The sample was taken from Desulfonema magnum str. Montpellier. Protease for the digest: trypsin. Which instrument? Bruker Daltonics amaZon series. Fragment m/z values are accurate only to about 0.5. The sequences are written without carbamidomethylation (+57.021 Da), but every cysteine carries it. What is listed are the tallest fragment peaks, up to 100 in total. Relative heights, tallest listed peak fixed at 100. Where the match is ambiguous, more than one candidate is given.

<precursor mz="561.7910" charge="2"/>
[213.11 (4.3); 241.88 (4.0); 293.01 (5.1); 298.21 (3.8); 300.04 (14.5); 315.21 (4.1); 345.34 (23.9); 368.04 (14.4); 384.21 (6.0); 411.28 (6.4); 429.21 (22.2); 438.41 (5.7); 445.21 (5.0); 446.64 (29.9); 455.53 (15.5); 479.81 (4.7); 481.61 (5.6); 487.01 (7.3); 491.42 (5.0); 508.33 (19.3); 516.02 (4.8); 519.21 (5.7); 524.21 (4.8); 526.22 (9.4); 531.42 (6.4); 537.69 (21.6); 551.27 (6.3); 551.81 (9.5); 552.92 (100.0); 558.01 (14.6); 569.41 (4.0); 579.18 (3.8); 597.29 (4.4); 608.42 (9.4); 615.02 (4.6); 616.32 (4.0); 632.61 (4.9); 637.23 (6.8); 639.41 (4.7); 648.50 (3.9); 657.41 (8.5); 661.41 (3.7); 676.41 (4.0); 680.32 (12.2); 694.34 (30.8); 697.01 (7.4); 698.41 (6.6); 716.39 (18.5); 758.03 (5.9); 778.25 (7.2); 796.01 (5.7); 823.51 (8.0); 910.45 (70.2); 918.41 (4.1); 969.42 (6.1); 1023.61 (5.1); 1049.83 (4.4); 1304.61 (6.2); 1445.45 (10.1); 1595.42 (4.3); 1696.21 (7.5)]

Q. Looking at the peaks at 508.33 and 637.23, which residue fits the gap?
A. Measured gap 128.90 versus residue mass 129.04: a match to glutamate (E).

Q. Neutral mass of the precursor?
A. (m/z − 1.00728) × 2 = 1121.567 Da.

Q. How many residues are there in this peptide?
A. Its length is 10 residues.

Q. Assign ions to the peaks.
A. 552.92 [precursor-H2O++], 910.45 [y8+], 694.34 [y6+], 446.64 [y8-H2O++], 345.34 [y3+], 429.21 [b4+], 508.33 [y4+], 455.53 [y8++], 300.04 [b3+], 823.51 [y7+], 778.25 [b7+], 637.23 [y5+], 411.28 [b4-H2O+], 1023.61 [y9+], 597.29 [b6-H2O+], 213.11 [b2+], 676.41 [y6-H2O+]

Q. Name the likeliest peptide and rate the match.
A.
1) VLSEGEYPTK	0.99

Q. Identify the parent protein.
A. sulfate adenylyltransferase (sat, A0A975BU56), residues 177 to 186.

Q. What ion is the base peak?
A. mz=552.92; ion=precursor-H2O++; description=the whole peptide after loss of water

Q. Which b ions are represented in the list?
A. b2, b3, b4 and b7.

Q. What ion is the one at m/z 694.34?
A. The ion y6+ gives the peak at m/z 694.34; it corresponds to the last 6 residues (GEYPTK), charge 1+.